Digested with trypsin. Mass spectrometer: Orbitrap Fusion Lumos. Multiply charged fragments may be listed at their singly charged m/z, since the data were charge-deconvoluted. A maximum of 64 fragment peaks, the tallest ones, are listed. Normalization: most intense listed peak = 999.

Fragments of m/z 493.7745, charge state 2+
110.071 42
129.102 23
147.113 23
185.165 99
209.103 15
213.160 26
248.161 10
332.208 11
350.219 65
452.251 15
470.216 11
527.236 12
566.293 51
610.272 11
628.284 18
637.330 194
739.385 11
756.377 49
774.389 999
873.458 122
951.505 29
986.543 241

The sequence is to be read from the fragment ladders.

In neutral form, the 2+ precursor at m/z 493.7745 has a mass of 985.534 Da.

Beginning at water plus a proton (19.018), read the y ions from the C-terminus:
y1 147.113: +128.095 = K
y2 248.161: +101.048 = T
y4 452.251: +204.090 = a gap consistent with F + G
y5 566.293: +114.042 = N
y6 637.330: +71.037 = A
y7 774.389: +137.059 = H
y8 873.458: +99.069 = V
From the last y ion up to MH+: 113.08 = L/I

b ladder as read from the N-terminus, with a proton (1.007) as the base:
b2 213.160: +212.153 = a gap consistent with L/I + V
b3 350.219: +137.059 = H
b 739.385: +389.166 = an unresolved gap
What is left from the last b ion to MH+ less water: 229.15 = a gap consistent with K + T

These singly charged ions give only part of the sequence: LVHAN[204.090]TK. L stands for leucine or isoleucine, which have the same mass.

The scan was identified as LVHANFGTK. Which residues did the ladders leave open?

204.090 = FG (calculated 204.090)
Calculated mass 985.535 Da; observed 985.534 Da.

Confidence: high, 99%
Peaks accounted for: 110.071 [H immonium] | 129.102 [y_1-H2O] | 147.113 [y_1] | 185.165 [a_2] | 209.103 [int(HA)] | 213.160 [b_2] | 248.161 [y_2] | 332.208 [b_3-H2O] | 350.219 [b_3] | 452.251 [y_4] | 470.216 [int(HANF)] | 566.293 [y_5] | 637.330 [y_6] | 739.385 [b_7] | 756.377 [y_7-H2O] | 774.389 [y_7] | 873.458 [y_8] | 986.543 [p]